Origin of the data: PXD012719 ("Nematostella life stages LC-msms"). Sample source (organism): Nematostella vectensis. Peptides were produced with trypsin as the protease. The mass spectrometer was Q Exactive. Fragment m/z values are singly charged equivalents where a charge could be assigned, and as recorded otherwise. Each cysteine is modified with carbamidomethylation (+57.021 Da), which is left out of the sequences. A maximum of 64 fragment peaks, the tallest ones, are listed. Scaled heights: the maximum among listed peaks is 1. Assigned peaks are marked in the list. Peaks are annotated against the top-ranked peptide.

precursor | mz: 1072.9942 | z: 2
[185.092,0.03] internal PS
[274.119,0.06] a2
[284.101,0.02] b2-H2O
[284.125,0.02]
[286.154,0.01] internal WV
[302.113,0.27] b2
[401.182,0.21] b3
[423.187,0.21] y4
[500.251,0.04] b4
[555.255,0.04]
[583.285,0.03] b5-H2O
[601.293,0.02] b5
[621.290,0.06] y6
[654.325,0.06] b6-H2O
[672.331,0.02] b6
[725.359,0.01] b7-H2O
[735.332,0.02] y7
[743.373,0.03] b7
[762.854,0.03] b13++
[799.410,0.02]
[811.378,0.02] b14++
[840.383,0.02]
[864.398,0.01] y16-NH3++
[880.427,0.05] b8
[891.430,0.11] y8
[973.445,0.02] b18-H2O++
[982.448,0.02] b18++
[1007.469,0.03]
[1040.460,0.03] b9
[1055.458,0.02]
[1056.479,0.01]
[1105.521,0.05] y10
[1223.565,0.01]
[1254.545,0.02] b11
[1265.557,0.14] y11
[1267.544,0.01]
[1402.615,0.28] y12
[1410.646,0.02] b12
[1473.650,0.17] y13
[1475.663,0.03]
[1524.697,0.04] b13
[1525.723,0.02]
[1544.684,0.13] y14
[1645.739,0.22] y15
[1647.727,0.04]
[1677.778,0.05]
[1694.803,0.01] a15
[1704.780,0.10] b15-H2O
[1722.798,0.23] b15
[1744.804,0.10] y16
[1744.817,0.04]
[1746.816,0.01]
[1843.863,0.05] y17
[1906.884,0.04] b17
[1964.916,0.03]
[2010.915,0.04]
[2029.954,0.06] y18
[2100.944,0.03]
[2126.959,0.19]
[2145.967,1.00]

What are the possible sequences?
DWVVTAAHCVDRNPTPSGY [confident, 99%]

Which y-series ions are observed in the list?
y4, y6, y7, y8, y10, y11, y12, y13, y14, y15, y16, y17 and y18.

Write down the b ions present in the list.
b2, b3, b4, b5, b6, b7, b8, b9, b11, b12, b13, b14, b15, b17 and b18.

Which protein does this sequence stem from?
Peptidase S1 domain-containing protein (NEMVEDRAFT_v1g105779, A7S5Y0), residues 35 to 53.